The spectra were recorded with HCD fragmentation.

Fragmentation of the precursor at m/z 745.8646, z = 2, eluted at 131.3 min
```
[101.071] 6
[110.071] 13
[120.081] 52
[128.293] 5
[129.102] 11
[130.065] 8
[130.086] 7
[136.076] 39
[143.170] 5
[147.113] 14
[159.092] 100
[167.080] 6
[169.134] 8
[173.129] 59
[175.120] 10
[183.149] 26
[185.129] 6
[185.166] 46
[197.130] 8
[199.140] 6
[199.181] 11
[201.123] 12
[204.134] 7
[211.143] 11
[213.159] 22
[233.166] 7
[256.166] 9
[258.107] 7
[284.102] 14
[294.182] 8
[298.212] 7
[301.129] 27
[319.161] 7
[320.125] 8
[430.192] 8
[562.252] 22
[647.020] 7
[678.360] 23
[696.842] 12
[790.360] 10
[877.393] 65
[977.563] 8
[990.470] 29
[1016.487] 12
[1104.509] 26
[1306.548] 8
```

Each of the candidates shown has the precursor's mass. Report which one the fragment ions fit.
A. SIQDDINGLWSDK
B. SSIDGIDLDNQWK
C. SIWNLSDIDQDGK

SIWNLSDIDQDGK, listed as C.

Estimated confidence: fairly high
Matched peaks:
imm(Q)	101.071
y1-H2O	129.102
y1-NH3	130.086
y1	147.113
imm(W)	159.092
a2	173.129
b2	201.123
y2	204.134
internal-WN	301.129
y3	319.161
y4-NH3	430.192
y5	562.252
y7	790.360
y8	877.393
y9	990.470
y10	1104.509